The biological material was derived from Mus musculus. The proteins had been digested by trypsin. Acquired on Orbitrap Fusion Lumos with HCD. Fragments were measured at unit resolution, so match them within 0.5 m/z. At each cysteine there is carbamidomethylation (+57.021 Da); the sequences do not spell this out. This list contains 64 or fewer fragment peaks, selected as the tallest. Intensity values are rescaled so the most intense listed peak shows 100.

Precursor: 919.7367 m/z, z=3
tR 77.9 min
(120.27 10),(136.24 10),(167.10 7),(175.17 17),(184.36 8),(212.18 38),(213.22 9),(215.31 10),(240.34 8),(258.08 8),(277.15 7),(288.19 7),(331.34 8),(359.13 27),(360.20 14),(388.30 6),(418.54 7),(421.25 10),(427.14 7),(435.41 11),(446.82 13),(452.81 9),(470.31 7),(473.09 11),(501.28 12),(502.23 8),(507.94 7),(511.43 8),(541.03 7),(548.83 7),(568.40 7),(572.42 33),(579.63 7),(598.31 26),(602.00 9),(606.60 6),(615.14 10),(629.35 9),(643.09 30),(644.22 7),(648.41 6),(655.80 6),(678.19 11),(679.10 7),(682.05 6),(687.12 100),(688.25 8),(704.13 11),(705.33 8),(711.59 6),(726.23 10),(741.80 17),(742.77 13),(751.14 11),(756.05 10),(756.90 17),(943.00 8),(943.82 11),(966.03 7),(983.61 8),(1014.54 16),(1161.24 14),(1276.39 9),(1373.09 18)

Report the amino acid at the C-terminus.
Arginine (R).

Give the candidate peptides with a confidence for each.
- VDSGCWM[Oxidation]LYEQPNFAGCQYFLR	0.99

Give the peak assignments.
- immonium F, 120.27
- immonium Y, 136.24
- y1, 175.17
- b2, 215.31
- y2, 288.19
- b4, 359.13
- y3, 435.41
- b5-H2O, 501.28
- y8++, 507.94
- y4, 598.31
- b10++ or y10-H2O++, 629.35
- y11++, 687.12
- y5, 726.23
- b12++, 741.80
- y12++, 751.14
- y8, 1014.54